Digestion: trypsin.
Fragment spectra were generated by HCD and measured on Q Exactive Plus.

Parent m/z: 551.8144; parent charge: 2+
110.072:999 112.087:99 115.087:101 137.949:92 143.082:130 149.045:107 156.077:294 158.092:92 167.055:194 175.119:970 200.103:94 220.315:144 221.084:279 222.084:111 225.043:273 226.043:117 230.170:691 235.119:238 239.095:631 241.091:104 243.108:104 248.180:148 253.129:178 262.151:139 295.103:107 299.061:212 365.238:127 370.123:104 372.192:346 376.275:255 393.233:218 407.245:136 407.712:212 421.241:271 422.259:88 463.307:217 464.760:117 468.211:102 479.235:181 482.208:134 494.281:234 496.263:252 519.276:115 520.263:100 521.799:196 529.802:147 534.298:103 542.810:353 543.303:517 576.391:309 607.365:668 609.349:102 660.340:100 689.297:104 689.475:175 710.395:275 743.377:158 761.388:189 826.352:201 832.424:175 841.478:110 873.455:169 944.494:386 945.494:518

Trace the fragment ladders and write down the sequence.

The precursor sits at m/z 551.8144 with charge 2+, so the neutral mass is 1101.614 Da.

The y series goes from the C-terminus, and its starting value is water plus a proton (19.018):
y1 175.119: +156.101 = R
y2 262.151: +87.032 = S
y4 496.263: +234.112 = a gap that fits A + Y, or F + S, or H + P (order open)
y5 609.349: +113.086 = L/I
y6 710.395: +101.046 = T
Step from the final y ion to the whole peptide (MH+): 392.23 = Y with the terminal +229.16

Here is the b series, read from the N-terminus and starting from a proton (1.007):
b1 393.233: +392.226 = Y with the terminal +229.16
b2 494.281: +101.048 = T
b3 607.365: +113.084 = L/I
b5 841.478: +234.113 = a gap that fits A + Y, or F + S, or H + P (order open)
From the final b ion to the whole peptide (MH+ minus water): 243.13 = a gap that fits R + S (order open)

Sequence with mass gaps: (+229.16)-YTL[234.113 Da]SR. Read L as L or I.

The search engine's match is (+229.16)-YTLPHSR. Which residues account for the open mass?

- PH: calculated 234.112, observed 234.113
Its calculated mass is 1101.613 Da, and the precursor gives 1101.614.

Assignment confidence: 0.98
What each peak is: 175.119 = y1+ | 262.151 = y2+ | 496.263 = y4+ | 609.349 = y5+ | 710.395 = y6+ | 393.233 = b1+ | 494.281 = b2+ | 607.365 = b3+ | 841.478 = b5+ | 421.241 = b5++ | 464.760 = b6++ | 158.092 = y1-NH3+ | 479.235 = y4-NH3+ | 365.238 = a1+ | 542.810 = p-H2O++ | 543.303 = p-NH3++ | 110.072 = imm(H) | 112.087 = imm(R-NH3) | 230.170 = tag ion